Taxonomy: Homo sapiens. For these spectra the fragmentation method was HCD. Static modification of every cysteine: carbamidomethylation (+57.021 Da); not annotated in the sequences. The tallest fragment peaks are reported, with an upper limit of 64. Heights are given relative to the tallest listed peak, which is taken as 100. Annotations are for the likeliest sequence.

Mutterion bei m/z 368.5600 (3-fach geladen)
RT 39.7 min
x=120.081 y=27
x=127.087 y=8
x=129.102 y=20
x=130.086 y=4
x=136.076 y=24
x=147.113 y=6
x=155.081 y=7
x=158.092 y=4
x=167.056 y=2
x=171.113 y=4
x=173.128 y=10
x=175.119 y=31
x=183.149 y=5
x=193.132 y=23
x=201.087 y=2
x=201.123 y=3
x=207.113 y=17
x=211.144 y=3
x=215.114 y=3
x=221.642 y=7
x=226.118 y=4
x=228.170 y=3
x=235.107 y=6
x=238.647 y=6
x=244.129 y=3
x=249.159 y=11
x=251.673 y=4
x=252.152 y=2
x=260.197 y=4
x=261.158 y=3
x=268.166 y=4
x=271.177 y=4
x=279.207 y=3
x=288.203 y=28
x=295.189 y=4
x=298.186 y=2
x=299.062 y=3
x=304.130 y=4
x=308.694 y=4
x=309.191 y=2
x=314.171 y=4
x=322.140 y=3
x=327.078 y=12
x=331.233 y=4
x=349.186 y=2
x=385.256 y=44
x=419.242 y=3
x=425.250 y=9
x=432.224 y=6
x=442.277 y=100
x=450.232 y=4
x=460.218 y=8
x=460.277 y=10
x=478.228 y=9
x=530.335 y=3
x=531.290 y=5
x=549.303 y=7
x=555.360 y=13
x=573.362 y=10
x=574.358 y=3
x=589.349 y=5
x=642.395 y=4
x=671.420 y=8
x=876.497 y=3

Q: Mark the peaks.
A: 175.119 is y1 | 288.203 is y2 | 385.256 is y3 | 193.132 is y3++ | 442.277 is y4 | 221.642 is y4++ | 555.360 is y5 | 642.395 is y6 | 876.497 is y8 | 228.170 is b2 | 549.303 is b5 | 158.092 is y1-NH3 | 271.177 is y2-NH3 | 425.250 is y4-NH3 | 211.144 is b2-NH3 | 531.290 is b5-H2O | 127.087 is int. GP-CO | 155.081 is int. GP | 171.113 is int. LG | 173.128 is int. SL-CO | 201.123 is int. SL | 207.113 is int. SF-CO | 235.107 is int. SF | 268.166 is int. LGP | 304.130 is int. SFS-H2O | 322.140 is int. SFS | 450.232 is int. KSFS | 120.081 is imm F

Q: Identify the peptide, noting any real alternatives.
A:
1) VKSFSLGPLR, probability 90%